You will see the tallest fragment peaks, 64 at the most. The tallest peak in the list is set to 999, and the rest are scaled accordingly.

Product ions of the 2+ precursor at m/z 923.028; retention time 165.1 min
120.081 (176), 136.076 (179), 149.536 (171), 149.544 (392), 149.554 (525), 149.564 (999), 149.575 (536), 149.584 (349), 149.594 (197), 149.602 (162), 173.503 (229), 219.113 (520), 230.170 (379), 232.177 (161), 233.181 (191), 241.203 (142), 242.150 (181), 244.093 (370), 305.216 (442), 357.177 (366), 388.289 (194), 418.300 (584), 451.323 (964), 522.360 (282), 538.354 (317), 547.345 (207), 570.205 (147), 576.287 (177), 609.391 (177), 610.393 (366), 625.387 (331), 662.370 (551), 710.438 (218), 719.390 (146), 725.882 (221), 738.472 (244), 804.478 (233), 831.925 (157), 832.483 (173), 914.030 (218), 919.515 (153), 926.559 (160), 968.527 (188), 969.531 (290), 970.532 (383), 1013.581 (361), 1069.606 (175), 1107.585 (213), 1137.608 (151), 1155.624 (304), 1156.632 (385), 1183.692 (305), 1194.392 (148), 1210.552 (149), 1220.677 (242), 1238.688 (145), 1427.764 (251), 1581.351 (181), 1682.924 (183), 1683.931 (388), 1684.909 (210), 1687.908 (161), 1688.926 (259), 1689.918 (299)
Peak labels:
- y1, 451.32
- y2, 538.35
- y3, 625.39
- y4, 738.47
- y6, 926.56
- y7, 1013.58
- y9, 1183.69
- y11, 1427.76
- b1, 418.30
- b2, 547.35
- b3, 662.37
- b4, 719.39
- b5, 832.48
- b6, 919.52
- b8, 1107.59
- b9, 1220.68
- a5, 804.48
- p-18^2, 914.03
- tag ion, 305.22
Proposed peptide: (tmtpro)-IEDGISSTLSSK(tmtpro) 99%
Calculated mass: 1844.0388 Da
Explained intensity: 33%
Bond coverage: 10 of 11
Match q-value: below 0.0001
Source protein: Leucine zipper protein 1 (Luzp1, Q8R4U7)
Position in protein: 243-254
Protein's organism: Mus musculus
Residues the ladder does not order: S7-T8

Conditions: The biological material was derived from Mus musculus. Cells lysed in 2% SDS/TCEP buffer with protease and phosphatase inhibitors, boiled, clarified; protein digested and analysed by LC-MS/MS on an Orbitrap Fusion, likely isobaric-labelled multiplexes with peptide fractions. Digestion protease: trypsin. The measurements used Orbitrap Fusion as the mass spectrometer and HCD for fragmentation.